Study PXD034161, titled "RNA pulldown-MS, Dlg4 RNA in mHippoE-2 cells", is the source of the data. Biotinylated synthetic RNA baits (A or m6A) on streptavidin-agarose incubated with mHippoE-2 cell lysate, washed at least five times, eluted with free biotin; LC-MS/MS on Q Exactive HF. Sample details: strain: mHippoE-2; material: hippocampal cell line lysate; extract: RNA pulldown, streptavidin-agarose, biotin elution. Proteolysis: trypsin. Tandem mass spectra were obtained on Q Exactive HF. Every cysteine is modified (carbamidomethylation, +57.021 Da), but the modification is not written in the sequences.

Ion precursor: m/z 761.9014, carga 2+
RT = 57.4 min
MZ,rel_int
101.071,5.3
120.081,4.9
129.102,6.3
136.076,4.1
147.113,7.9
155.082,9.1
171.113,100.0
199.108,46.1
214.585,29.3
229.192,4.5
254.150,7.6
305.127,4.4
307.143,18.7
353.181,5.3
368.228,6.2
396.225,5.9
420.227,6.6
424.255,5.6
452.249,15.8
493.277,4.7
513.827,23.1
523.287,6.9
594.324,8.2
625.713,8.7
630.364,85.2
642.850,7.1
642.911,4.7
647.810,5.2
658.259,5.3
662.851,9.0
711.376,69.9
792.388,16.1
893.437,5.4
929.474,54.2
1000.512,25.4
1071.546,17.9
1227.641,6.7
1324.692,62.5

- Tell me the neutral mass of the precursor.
  1521.788 Da, i.e. (m/z − 1.00728) × 2.

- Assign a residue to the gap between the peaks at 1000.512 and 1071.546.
  A gap of 71.034 fits alanine (A), residue mass 71.037.

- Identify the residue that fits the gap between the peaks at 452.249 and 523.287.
  Observed difference: 71.038. Matching residue: alanine (A). Residue mass: 71.037.

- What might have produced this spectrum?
  TPPGVAAPSDPLLCK
How sure: confident

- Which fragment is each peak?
  a2 at 171.113, y5 at 630.364, y14++ at 711.376, y13 at 1324.692, y8 at 929.474, b2 at 199.108, y9 at 1000.512, y2 at 307.143, y10 at 1071.546, b5 at 452.249, internal-PG at 155.082, y13++ at 662.851, b7 at 594.324, y1 at 147.113, internal-PGV at 254.150, b6 at 523.287, y12 at 1227.641, y3 at 420.227, y1-H2O at 129.102, internal-PGVAA at 396.225, a5 at 424.255, b10 at 893.437, b4 at 353.181, internal-PPGVAA at 493.277

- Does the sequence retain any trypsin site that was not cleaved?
  No, none.

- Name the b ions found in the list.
  b2, b4, b5, b6, b7 and b10.

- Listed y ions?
  y1, y2, y3, y5, y8, y9, y10, y12, y13 and y14.